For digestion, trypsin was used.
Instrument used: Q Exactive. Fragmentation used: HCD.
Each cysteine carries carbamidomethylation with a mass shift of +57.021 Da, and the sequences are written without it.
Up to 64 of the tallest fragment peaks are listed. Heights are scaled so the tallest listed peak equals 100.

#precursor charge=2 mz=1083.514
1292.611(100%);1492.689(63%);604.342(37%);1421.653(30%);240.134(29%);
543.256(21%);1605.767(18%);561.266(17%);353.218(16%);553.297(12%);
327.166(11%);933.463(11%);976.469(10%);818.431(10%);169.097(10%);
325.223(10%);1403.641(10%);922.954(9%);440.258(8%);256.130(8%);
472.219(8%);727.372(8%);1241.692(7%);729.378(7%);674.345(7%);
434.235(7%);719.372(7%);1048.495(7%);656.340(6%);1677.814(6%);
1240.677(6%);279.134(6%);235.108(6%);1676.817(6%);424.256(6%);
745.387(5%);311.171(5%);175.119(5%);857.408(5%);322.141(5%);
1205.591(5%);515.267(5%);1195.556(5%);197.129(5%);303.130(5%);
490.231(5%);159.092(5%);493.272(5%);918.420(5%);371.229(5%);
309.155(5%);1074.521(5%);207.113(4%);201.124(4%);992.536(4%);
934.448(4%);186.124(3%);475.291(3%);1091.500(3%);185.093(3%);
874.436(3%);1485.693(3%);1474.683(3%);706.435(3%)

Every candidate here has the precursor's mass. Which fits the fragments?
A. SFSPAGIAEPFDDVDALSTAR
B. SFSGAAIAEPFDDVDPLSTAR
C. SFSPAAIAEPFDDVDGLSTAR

Final answer: C, SFSPAAIAEPFDDVDGLSTAR.

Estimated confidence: 90%
Labelled peaks: 175.119 y1 | 434.235 y4 | 604.342 y6 | 719.372 y7 | 818.431 y8 | 933.463 y9 | 1048.495 y10 | 1195.556 y11 | 1292.611 y12 | 1421.653 y13 | 1492.689 y14 | 1605.767 y15 | 1676.817 y16 | 922.954 y18 2+ | 235.108 b2 | 322.141 b3 | 490.231 b5 | 561.266 b6 | 674.345 b7 | 745.387 b8 | 874.436 b9 | 1403.641 y13-H2O | 1474.683 y14-H2O | 472.219 b5-H2O | 543.256 b6-H2O | 656.340 b7-H2O | 727.372 b8-H2O | 207.113 a2 | 1074.521 parent-H2O 2+ | 169.097 PA internal | 185.093 SP internal | 201.124 LS internal | 240.134 PAA internal | 256.130 SPA internal | 327.166 SPAA internal | 353.218 PAAI internal | 424.256 PAAIA internal | 553.297 PAAIAE internal | 1677.814 y16 isotope